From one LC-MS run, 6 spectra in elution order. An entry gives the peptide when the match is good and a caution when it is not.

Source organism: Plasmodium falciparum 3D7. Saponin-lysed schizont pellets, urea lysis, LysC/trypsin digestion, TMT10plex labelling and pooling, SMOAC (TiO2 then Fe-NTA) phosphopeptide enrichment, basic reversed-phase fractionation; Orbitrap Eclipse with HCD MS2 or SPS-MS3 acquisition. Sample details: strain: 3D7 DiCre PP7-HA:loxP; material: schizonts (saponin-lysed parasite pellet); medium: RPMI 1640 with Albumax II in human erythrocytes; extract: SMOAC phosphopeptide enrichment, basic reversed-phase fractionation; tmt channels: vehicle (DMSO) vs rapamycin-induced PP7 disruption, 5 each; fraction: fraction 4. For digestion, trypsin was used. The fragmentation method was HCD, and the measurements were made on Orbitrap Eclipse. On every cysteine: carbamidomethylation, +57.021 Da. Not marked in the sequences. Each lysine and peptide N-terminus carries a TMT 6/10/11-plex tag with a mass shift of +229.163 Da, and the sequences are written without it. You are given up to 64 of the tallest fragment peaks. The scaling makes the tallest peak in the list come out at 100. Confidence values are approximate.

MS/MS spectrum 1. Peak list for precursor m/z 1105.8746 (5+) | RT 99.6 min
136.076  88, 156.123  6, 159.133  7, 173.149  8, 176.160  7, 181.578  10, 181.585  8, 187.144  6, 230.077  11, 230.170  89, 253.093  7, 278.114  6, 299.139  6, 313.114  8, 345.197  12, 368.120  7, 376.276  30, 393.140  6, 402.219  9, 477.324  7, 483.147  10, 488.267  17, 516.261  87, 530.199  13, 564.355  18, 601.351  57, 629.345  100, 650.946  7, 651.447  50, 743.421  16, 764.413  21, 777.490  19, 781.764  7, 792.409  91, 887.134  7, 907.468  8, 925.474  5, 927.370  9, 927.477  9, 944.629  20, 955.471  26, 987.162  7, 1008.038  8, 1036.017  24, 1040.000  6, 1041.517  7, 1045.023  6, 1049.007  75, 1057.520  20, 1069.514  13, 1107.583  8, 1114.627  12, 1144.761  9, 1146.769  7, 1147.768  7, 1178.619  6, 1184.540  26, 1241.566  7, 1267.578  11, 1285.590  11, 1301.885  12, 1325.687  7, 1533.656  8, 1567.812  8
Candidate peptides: {"DGNIYYNDTINDS[Phospho]S[Phospho]NDDYGEDEADDGYNS[Phospho]RDHDKPNKK": "35%", "DGNIYYNDTINDS[Phospho]SNDDY[Phospho]GEDEADDGYNS[Phospho]RDHDKPNKK": "15%", "DGNIYYNDTINDSS[Phospho]NDDY[Phospho]GEDEADDGYNS[Phospho]RDHDKPNKK": "15%"}
These differ only in where the modification sits.
Precursor neutral mass: 5524.337 Da
Labelled peaks, taking the likeliest candidate:
136.076  88 [immonium Y], 156.123  6 [none], 159.133  7 [none], 173.149  8 [none], 176.160  7 [none], 181.578  10 [none], 181.585  8 [none], 187.144  6 [none], 230.077  11 [internal ND], 230.170  89 [tag ion], 253.093  7 [internal DH], 278.114  6 [internal YN], 299.139  6 [none], 313.114  8 [none], 345.197  12 [b_1], 368.120  7 [internal DHD], 376.276  30 [y_1], 393.140  6 [internal YND], 402.219  9 [b_2], 477.324  7 [none], 483.147  10 [none], 488.267  17 [a_3], 516.261  87 [b_3], 530.199  13 [none], 564.355  18 [none], 601.351  57 [a_4], 629.345  100 [b_4], 650.946  7 [none], 651.447  50 [y_5++], 743.421  16 [none], 764.413  21 [a_5], 777.490  19 [y_7++], 781.764  7 [none], 792.409  91 [b_5], 887.134  7 [none], 907.468  8 [none], 925.474  5 [none], 927.370  9 [none], 927.477  9 [a_6], 944.629  20 [y_4], 955.471  26 [b_6], 987.162  7 [none], 1008.038  8 [none], 1036.017  24 [none], 1040.000  6 [none], 1041.517  7 [a_7], 1045.023  6 [none], 1049.007  75 [none], 1057.520  20 [none], 1069.514  13 [b_7], 1107.583  8 [none], 1114.627  12 [y_13-H3PO4++], 1144.761  9 [none], 1146.769  7 [none], 1147.768  7 [none], 1178.619  6 [none], 1184.540  26 [b_8], 1241.566  7 [none], 1267.578  11 [b_9-H2O], 1285.590  11 [b_9], 1301.885  12 [y_5], 1325.687  7 [none], 1533.656  8 [none], 1567.812  8 [none]

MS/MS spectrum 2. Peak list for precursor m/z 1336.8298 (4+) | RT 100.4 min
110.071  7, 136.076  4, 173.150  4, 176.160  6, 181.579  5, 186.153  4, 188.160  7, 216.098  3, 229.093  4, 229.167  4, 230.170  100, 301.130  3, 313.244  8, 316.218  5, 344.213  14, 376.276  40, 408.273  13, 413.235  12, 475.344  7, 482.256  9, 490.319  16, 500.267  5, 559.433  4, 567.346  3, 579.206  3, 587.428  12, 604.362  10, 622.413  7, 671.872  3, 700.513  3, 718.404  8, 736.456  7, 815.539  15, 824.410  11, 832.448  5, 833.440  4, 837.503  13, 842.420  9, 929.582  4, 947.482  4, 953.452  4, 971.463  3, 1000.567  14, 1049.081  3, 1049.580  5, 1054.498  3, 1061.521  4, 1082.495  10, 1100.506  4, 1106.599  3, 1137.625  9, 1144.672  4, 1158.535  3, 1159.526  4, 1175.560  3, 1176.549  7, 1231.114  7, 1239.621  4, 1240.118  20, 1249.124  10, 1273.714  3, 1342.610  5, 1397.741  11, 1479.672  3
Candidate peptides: {"KLDNTNES[Phospho]VKSNDNY[Phospho]T[Phospho]YES[Phospho]DVSDTNNTIDNNNNNNK": "10%", "KLDNTNES[Phospho]VKSNDNY[Phospho]T[Phospho]YESDVS[Phospho]DTNNTIDNNNNNNK": "10%", "KLDNTNES[Phospho]VKSNDNYT[Phospho]YES[Phospho]DVSDTNNT[Phospho]IDNNNNNNK": "10%", "KLDNTNES[Phospho]VKSNDNYT[Phospho]YESDVS[Phospho]DTNNT[Phospho]IDNNNNNNK": "10%"}
These differ only in where the modification sits.
Precursor neutral mass: 5343.290 Da
Labelled peaks, taking the likeliest candidate:
110.071  7 [none], 136.076  4 [immonium Y], 173.150  4 [none], 176.160  6 [none], 181.579  5 [none], 186.153  4 [none], 188.160  7 [none], 216.098  3 [none], 229.093  4 [none], 229.167  4 [none], 230.170  100 [tag ion], 301.130  3 [none], 313.244  8 [none], 316.218  5 [none], 344.213  14 [none], 376.276  40 [y_1], 408.273  13 [b_3++], 413.235  12 [none], 475.344  7 [none], 482.256  9 [none], 490.319  16 [y_2], 500.267  5 [none], 559.433  4 [a_1], 567.346  3 [none], 579.206  3 [none], 587.428  12 [b_1], 604.362  10 [y_3], 622.413  7 [none], 671.872  3 [b_8-H3PO4++], 700.513  3 [b_2], 718.404  8 [y_4], 736.456  7 [none], 815.539  15 [b_3], 824.410  11 [none], 832.448  5 [y_5], 833.440  4 [none], 837.503  13 [none], 842.420  9 [none], 929.582  4 [b_4], 947.482  4 [none], 953.452  4 [none], 971.463  3 [none], 1000.567  14 [b_12-H3PO4++], 1049.081  3 [none], 1049.580  5 [none], 1054.498  3 [none], 1061.521  4 [none], 1082.495  10 [none], 1100.506  4 [none], 1106.599  3 [none], 1137.625  9 [none], 1144.672  4 [b_6], 1158.535  3 [y_8-NH3], 1159.526  4 [none], 1175.560  3 [y_8], 1176.549  7 [none], 1231.114  7 [none], 1239.621  4 [none], 1240.118  20 [none], 1249.124  10 [none], 1273.714  3 [b_7], 1342.610  5 [none], 1397.741  11 [none], 1479.672  3 [none]

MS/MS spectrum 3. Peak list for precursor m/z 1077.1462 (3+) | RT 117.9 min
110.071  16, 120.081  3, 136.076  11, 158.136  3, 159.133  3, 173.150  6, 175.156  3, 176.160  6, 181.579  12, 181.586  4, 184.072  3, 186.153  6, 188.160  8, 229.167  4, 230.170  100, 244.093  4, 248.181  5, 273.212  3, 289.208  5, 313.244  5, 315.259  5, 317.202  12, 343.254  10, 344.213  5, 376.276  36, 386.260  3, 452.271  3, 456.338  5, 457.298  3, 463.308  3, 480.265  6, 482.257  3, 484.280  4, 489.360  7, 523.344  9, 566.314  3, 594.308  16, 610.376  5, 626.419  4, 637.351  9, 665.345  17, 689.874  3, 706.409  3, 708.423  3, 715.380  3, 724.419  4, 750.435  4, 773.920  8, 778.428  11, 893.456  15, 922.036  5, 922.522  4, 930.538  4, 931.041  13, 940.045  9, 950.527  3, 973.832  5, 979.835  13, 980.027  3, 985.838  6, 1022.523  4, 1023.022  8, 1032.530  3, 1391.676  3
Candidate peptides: {"SYNALNS[Phospho]LNS[Phospho]DVS[Phospho]NNSISRNSFK": "35%", "SYNALNS[Phospho]LNS[Phospho]DVSNNS[Phospho]ISRNSFK": "25%", "SYNALNS[Phospho]LNSDVS[Phospho]NNS[Phospho]ISRNSFK": "15%", "SYNALNSLNS[Phospho]DVS[Phospho]NNS[Phospho]ISRNSFK": "5%"}
These differ only in where the modification sits.
Protein: Uncharacterized protein (PF3D7_0813000, A0A5K1K7Z9)
Precursor neutral mass: 3228.417 Da
Labelled peaks, taking the likeliest candidate:
110.071  16 [none], 120.081  3 [immonium F], 136.076  11 [immonium Y], 158.136  3 [none], 159.133  3 [none], 173.150  6 [none], 175.156  3 [none], 176.160  6 [none], 181.579  12 [none], 181.586  4 [none], 184.072  3 [none], 186.153  6 [none], 188.160  8 [none], 229.167  4 [none], 230.170  100 [tag ion], 244.093  4 [none], 248.181  5 [none], 273.212  3 [none], 289.208  5 [a_1], 313.244  5 [none], 315.259  5 [none], 317.202  12 [b_1], 343.254  10 [none], 344.213  5 [none], 376.276  36 [y_1], 386.260  3 [none], 452.271  3 [a_2], 456.338  5 [none], 457.298  3 [none], 463.308  3 [none], 480.265  6 [b_2], 482.257  3 [none], 484.280  4 [y_6++], 489.360  7 [none], 523.344  9 [y_2], 566.314  3 [a_3], 594.308  16 [b_3], 610.376  5 [y_3], 626.419  4 [none], 637.351  9 [a_4], 665.345  17 [b_4], 689.874  3 [y_10-NH3++], 706.409  3 [y_4-H2O], 708.423  3 [none], 715.380  3 [none], 724.419  4 [y_4], 750.435  4 [a_5], 773.920  8 [none], 778.428  11 [b_5], 893.456  15 [none], 922.036  5 [none], 922.522  4 [none], 930.538  4 [none], 931.041  13 [none], 940.045  9 [none], 950.527  3 [y_6-NH3], 973.832  5 [none], 979.835  13 [none], 980.027  3 [none], 985.838  6 [none], 1022.523  4 [none], 1023.022  8 [none], 1032.530  3 [none], 1391.676  3 [none]

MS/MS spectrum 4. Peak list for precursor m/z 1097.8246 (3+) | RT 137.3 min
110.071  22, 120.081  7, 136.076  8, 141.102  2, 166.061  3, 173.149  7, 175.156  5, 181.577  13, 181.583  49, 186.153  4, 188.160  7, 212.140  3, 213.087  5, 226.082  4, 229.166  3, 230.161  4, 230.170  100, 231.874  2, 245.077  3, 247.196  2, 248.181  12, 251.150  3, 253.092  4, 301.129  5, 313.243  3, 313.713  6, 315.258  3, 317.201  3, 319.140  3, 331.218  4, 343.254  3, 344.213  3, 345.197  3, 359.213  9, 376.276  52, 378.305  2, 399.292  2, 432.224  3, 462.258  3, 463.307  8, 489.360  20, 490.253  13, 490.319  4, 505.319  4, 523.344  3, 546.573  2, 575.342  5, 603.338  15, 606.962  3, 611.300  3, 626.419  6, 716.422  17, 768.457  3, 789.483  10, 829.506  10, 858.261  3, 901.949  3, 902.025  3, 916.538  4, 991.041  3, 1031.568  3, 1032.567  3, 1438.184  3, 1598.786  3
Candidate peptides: {"EMLLLSDS[Phospho]NS[Phospho]SSTCDDENIYHLK with an M+2 precursor": "15%", "EMLLLSDS[Phospho]NSS[Phospho]STCDDENIYHLK with an M+2 precursor": "15%", "EMLLLSDS[Phospho]NSSS[Phospho]TCDDENIYHLK with an M+2 precursor": "15%", "EMLLLSDS[Phospho]NSSST[Phospho]CDDENIYHLK with an M+2 precursor": "10%"}
These differ only in where the modification sits.
Precursor neutral mass: 3290.452 Da (M+2 peak)
Labelled peaks, taking the likeliest candidate:
110.071  22 [immonium H], 120.081  7 [none], 136.076  8 [immonium Y], 141.102  2 [none], 166.061  3 [none], 173.149  7 [none], 175.156  5 [none], 181.577  13 [none], 181.583  49 [none], 186.153  4 [none], 188.160  7 [none], 212.140  3 [none], 213.087  5 [none], 226.082  4 [none], 229.166  3 [none], 230.161  4 [none], 230.170  100 [tag ion], 231.874  2 [none], 245.077  3 [none], 247.196  2 [none], 248.181  12 [none], 251.150  3 [none], 253.092  4 [none], 301.129  5 [none], 313.243  3 [none], 313.713  6 [y_3++], 315.258  3 [none], 317.201  3 [none], 319.140  3 [none], 331.218  4 [a_1], 343.254  3 [none], 344.213  3 [none], 345.197  3 [none], 359.213  9 [b_1], 376.276  52 [y_1], 378.305  2 [none], 399.292  2 [none], 432.224  3 [none], 462.258  3 [a_2], 463.307  8 [none], 489.360  20 [y_2], 490.253  13 [b_2], 490.319  4 [none], 505.319  4 [none], 523.344  3 [none], 546.573  2 [none], 575.342  5 [a_3], 603.338  15 [b_3], 606.962  3 [none], 611.300  3 [none], 626.419  6 [y_3], 716.422  17 [b_4], 768.457  3 [none], 789.483  10 [y_4], 829.506  10 [b_5], 858.261  3 [none], 901.949  3 [none], 902.025  3 [none], 916.538  4 [b_6], 991.041  3 [none], 1031.568  3 [b_7], 1032.567  3 [b_7 isotope], 1438.184  3 [none], 1598.786  3 [none]

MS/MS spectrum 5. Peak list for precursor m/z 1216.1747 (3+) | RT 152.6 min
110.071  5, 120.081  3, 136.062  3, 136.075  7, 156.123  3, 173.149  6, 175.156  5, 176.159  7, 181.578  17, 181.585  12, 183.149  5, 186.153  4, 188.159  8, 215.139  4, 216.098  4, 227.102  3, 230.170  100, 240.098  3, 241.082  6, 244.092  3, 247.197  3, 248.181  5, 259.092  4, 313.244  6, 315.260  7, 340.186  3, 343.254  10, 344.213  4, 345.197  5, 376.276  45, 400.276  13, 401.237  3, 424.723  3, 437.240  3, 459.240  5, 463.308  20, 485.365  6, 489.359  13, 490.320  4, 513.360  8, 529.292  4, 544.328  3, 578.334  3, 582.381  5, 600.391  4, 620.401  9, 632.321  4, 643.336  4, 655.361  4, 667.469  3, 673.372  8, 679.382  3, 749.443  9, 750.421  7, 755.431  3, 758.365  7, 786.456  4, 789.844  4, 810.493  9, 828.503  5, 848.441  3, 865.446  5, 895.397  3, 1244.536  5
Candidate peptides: no peptide assigned
Precursor neutral mass: 3645.502 Da

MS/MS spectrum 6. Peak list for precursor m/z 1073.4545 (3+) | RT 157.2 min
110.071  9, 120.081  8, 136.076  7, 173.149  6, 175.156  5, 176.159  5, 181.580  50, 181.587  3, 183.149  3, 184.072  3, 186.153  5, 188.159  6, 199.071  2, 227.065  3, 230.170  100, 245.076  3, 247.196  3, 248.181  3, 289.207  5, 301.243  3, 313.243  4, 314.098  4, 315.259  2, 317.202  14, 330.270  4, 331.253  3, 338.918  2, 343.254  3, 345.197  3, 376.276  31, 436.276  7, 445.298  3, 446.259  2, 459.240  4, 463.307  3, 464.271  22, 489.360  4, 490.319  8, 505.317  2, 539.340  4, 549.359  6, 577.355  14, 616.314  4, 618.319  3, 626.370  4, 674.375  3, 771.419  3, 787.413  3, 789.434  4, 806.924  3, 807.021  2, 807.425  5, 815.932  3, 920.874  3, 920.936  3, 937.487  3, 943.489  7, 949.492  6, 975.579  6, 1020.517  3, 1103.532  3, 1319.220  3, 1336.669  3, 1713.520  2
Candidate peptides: {"SFIPS[Phospho]EKS[Phospho]ES[Phospho]DIES[Phospho]DYSYK": "75%"}
Precursor neutral mass: 3217.342 Da
Labelled peaks:
110.071  9 [none], 120.081  8 [immonium F], 136.076  7 [immonium Y], 173.149  6 [none], 175.156  5 [none], 176.159  5 [none], 181.580  50 [none], 181.587  3 [none], 183.149  3 [none], 184.072  3 [none], 186.153  5 [none], 188.159  6 [none], 199.071  2 [none], 227.065  3 [none], 230.170  100 [tag ion], 245.076  3 [none], 247.196  3 [none], 248.181  3 [none], 289.207  5 [a_1], 301.243  3 [none], 313.243  4 [none], 314.098  4 [none], 315.259  2 [none], 317.202  14 [b_1], 330.270  4 [none], 331.253  3 [none], 338.918  2 [none], 343.254  3 [none], 345.197  3 [none], 376.276  31 [y_1], 436.276  7 [a_2], 445.298  3 [none], 446.259  2 [b_2-H2O], 459.240  4 [none], 463.307  3 [none], 464.271  22 [b_2], 489.360  4 [none], 490.319  8 [none], 505.317  2 [none], 539.340  4 [y_2], 549.359  6 [a_3], 577.355  14 [b_3], 616.314  4 [none], 618.319  3 [none], 626.370  4 [y_3], 674.375  3 [none], 771.419  3 [y_4-H2O], 787.413  3 [none], 789.434  4 [y_4], 806.924  3 [none], 807.021  2 [none], 807.425  5 [none], 815.932  3 [none], 920.874  3 [none], 920.936  3 [none], 937.487  3 [none], 943.489  7 [none], 949.492  6 [none], 975.579  6 [none], 1020.517  3 [none], 1103.532  3 [none], 1319.220  3 [none], 1336.669  3 [none], 1713.520  2 [none]